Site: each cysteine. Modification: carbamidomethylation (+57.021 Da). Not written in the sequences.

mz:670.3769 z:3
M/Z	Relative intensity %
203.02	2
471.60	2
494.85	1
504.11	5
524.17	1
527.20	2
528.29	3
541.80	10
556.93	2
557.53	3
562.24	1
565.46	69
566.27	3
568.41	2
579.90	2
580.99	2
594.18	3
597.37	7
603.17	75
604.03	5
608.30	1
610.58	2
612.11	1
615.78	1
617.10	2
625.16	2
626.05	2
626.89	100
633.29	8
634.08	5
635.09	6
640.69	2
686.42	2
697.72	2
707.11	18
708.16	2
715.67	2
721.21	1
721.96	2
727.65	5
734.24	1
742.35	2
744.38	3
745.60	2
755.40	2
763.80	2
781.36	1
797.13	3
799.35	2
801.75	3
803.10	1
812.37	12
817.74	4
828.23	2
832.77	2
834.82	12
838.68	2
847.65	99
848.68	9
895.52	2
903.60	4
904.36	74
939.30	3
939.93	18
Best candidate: [Delta:H(2)C(2)]-DNARKASATNPLFPLAIAL
Certainty: 75%
Next best: something else [25%]
Interpreted peaks: 203.02 (y2), 597.37 (y6), 744.38 (y7), 528.29 (b10++), 633.29 (b12++), 707.11 (b13++), 541.80 (b15+++), 847.65 (b16++), 565.46 (b16+++), 904.36 (b17++), 603.17 (b17+++), 939.93 (b18++), 626.89 (b18+++), 812.37 (b15++ or a8)

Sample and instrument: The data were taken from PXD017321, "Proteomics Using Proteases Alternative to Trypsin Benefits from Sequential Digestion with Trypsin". This sample is of Schizosaccharomyces pombe OY26 origin. Conditions of this sample: strain: oy26; material: whole cell lysate; extract: in-gel digest with AspN. Peptides were produced with Asp-N as the protease. Acquisition: CID on LTQ Orbitrap Elite. Fragment tolerance: 0.5 m/z.